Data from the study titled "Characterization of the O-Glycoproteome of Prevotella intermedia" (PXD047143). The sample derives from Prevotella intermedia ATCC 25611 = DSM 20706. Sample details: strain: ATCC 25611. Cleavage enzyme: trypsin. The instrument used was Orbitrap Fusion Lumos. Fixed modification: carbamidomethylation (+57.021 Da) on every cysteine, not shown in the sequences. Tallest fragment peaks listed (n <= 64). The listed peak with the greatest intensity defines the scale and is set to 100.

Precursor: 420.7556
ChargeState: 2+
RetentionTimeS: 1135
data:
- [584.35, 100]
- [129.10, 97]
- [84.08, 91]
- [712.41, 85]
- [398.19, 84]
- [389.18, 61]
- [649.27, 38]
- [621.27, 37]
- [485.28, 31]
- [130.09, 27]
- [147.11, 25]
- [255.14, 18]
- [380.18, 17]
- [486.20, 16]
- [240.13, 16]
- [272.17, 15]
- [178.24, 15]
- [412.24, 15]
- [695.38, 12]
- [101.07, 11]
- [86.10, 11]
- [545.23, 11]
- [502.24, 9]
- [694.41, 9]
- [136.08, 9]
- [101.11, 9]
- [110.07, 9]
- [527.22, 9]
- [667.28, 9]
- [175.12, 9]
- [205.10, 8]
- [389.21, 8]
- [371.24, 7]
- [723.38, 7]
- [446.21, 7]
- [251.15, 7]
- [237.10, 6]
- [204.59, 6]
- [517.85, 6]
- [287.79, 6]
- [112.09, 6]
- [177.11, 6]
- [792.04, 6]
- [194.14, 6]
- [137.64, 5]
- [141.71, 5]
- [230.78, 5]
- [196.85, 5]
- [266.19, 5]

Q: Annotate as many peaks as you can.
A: y1 +R at 175.12, y2 +P at 272.17, y3 +V at 371.24, y4 +N at 485.28, y6 +LN at 712.41, y2-NH3 at 255.14, y6-NH3 at 695.38, a1 at 101.11, parent-NH3++ at 412.24, imm K-NH3 at 84.08, imm L/I at 86.10, imm R-NH3 at 112.09

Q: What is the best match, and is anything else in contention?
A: KLNNVPR - high, 99%

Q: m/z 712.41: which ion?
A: m/z 712.41 is due to y6, that is, the last 6 residues (LNNVPR), charge 1+.

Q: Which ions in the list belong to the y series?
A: y1, y2, y3, y4 and y6.

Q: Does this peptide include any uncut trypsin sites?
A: Missed cleavages: 1; C-terminal to K1.